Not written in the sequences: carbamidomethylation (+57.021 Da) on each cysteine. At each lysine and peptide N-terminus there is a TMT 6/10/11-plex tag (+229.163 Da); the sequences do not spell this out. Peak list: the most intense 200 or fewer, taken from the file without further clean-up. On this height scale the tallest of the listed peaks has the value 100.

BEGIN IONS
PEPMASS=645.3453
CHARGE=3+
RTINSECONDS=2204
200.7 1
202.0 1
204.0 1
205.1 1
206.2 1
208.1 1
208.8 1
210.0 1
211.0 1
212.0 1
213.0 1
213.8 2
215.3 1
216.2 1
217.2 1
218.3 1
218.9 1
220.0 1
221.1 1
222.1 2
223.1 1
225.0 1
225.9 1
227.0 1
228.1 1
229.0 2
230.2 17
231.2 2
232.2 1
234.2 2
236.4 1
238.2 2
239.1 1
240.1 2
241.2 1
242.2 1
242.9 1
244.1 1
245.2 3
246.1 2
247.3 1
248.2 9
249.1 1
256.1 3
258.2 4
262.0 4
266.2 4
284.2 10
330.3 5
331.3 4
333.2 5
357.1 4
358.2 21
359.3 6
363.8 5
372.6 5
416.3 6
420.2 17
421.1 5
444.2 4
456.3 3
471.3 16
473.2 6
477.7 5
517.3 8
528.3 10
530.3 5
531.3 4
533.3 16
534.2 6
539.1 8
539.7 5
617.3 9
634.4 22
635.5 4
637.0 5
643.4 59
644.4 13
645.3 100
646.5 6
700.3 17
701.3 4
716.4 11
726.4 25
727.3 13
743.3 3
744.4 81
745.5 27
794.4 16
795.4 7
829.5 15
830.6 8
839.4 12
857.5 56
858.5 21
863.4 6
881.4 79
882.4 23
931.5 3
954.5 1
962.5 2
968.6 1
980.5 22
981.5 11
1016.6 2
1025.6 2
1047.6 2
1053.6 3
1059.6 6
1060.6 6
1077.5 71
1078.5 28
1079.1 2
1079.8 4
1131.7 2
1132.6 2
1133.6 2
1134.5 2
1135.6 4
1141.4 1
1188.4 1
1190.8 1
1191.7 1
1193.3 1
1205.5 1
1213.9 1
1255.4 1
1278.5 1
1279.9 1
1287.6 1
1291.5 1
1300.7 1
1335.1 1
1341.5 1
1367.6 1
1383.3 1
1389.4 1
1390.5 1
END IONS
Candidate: QIGDTLPVSCTISASR
Posterior probability: 99%
PTMs: only the fixed ones
Elemental formula: C78[13C]4H141N22[15N]O28S
Share of listed intensity explained: 59%
Cleavages seen: 12 of 15
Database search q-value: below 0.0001
Species: Mus musculus
Neutral mass: 1933.014 Da
Fragment ions: 333.2 -> y3+, 420.2 -> y4+, 533.3 -> y5+, 634.4 -> y6+, 794.4 -> y7+, 881.4 -> y8+, 980.5 -> y9+, 1077.5 -> y10+, 539.1 -> y10++, 358.2 -> b1+, 471.3 -> b2+, 528.3 -> b3+, 744.4 -> b5+, 857.5 -> b6+, 1053.6 -> b8+, 245.2 -> y2-NH3+, 617.3 -> y6-NH3+, 863.4 -> y8-H2O+, 962.5 -> y9-H2O+, 726.4 -> b5-H2O+, 716.4 -> a5+, 829.5 -> a6+, 359.3 -> b1+ isotope, 421.1 -> y4+ isotope, 534.2 -> y5+ isotope, 635.5 -> y6+ isotope, 745.5 -> b5+ isotope, 795.4 -> y7+ isotope, 858.5 -> b6+ isotope, 882.4 -> y8+ isotope, 981.5 -> y9+ isotope, 1078.5 -> y10+ isotope

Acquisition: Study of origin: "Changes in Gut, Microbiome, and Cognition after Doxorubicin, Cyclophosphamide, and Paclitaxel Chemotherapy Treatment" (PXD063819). The biological material was derived from Mus musculus. Proteins were digested with trypsin. The peptides were measured on Orbitrap Eclipse. Expect fragment mass errors of up to 0.5 m/z.